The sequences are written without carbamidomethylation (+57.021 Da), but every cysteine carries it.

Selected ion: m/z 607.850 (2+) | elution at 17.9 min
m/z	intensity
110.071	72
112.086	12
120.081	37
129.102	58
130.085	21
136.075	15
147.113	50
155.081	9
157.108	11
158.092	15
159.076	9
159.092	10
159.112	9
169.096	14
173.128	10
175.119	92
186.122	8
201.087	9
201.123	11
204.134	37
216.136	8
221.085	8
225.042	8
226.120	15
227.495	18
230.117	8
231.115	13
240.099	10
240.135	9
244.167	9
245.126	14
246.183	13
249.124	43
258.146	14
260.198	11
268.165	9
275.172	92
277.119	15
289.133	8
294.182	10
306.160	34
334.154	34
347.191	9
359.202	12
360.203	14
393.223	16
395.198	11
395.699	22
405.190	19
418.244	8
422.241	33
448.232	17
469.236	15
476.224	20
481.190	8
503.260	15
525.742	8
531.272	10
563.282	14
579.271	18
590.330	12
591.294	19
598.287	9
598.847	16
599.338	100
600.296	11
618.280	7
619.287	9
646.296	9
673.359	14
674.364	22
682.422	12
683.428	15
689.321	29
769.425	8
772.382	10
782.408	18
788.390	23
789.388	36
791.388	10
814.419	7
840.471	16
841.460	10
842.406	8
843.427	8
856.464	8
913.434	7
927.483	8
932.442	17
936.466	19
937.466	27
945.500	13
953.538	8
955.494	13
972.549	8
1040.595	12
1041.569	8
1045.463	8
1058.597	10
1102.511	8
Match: RIQSNLGALSR
ID confidence: near certain
Modifications: none; Matched intensity: 19%; Cleavages seen: 7 of 10; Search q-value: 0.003; Protein match: Caveolae-associated protein 3 (CAVIN3, A4FV37); Location: 59-69; Protein's organism: Bos taurus; Residues the ladder does not order: Q3-N5, L6-G7
Marked peaks: 112.086 is imm(R-NH3), 157.108 is y1-H2O, 158.092 is y1-NH3, 175.119 is y1, 245.126 is y2-NH3, 598.847 is p-H2O^2+, 599.338 is b5, 769.425 is b7, 840.471 is b8, 927.483 is y9-H2O, 945.500 is y9, 953.538 is b9, 1040.595 is b10, 1041.569 is y10-NH3, 1058.597 is y10

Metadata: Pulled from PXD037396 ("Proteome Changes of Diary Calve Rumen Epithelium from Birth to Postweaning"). Source organism: Bos taurus. Recorded for this sample: strain: Holstein; material: rumen epithelium. Protease: trypsin. Fragmentation by HCD; spectra measured on Q Exactive HF.